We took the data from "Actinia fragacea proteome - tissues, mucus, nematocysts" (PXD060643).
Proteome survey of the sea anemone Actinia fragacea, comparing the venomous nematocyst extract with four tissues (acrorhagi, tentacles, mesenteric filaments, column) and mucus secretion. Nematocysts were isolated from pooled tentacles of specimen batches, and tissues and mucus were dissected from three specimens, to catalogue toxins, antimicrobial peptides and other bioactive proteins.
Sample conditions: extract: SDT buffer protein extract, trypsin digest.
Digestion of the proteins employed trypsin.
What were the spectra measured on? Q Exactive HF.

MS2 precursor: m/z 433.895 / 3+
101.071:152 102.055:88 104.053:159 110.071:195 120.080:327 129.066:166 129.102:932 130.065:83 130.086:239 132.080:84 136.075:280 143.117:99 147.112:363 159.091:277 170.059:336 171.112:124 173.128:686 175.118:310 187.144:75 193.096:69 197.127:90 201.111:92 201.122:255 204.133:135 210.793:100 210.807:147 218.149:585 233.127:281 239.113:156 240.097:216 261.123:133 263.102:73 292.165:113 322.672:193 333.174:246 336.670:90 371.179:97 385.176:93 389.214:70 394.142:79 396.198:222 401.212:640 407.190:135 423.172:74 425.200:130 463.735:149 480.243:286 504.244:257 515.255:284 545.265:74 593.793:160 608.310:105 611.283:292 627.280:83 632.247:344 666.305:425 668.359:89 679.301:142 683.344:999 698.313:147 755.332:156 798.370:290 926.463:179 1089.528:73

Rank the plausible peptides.
IPYKDPANPER (confidence 99%)

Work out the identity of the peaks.
102.055 = E immonium; 136.075 = Y immonium; 175.118 = y1+; 201.111 = y3++; 389.214 = int. PYK; 396.198 = y10+++; 401.212 = y3+; 407.190 = int. YKD; 463.735 = y8++; 504.244 = int. PYKD; 515.255 = y4+; 545.265 = y9++; 593.793 = y10++; 683.344 = y6+; 798.370 = y7+; 926.463 = y8+; 1089.528 = y9+